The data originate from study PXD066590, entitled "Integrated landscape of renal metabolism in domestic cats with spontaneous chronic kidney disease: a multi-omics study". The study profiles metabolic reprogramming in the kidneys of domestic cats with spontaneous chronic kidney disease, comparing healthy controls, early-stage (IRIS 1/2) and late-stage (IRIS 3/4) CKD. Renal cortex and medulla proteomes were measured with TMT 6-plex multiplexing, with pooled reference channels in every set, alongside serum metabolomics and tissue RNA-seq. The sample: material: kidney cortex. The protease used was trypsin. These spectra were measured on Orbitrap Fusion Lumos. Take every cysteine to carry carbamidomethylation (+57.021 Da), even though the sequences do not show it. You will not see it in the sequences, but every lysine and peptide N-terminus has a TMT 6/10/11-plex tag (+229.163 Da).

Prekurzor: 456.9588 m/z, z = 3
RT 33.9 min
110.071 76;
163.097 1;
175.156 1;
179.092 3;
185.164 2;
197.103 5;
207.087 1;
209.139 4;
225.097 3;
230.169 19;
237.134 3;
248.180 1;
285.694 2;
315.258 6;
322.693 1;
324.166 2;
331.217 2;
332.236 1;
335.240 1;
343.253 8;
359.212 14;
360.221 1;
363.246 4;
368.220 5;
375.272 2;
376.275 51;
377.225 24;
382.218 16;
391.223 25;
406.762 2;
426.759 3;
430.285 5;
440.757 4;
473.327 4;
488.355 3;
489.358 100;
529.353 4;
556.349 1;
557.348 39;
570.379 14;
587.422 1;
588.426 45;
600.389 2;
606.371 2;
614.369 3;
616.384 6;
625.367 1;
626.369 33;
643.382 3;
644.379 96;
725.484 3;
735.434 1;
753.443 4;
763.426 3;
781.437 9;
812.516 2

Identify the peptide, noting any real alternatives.
1) EVVSHVIK | 99%

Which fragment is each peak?
m/z 376.275: y1 +K
m/z 489.358: y2 +I
m/z 588.426: y3 +V
m/z 725.484: y4 +H
m/z 363.246: y4^2
m/z 812.516: y5 +S
m/z 406.762: y5^2
m/z 359.212: b1 +E
m/z 557.348: b3 +VV
m/z 644.379: b4 +S
m/z 781.437: b5 +H
m/z 391.223: b5^2
m/z 440.757: b6^2 +V
m/z 626.369: b4-H2O
m/z 763.426: b5-H2O
m/z 382.218: b5-H2O^2
m/z 331.217: a1
m/z 430.285: a2
m/z 529.353: a3
m/z 616.384: a4
m/z 753.443: a5
m/z 197.103: int SH-CO
m/z 207.087: int SH-H2O
m/z 209.139: int HV-CO
m/z 225.097: int SH
m/z 237.134: int HV
m/z 324.166: int VSH
m/z 110.071: immonium H
m/z 230.169: whole tag

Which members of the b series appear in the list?
b1, b3, b4, b5 and b6.

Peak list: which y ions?
y1, y2, y3, y4 and y5.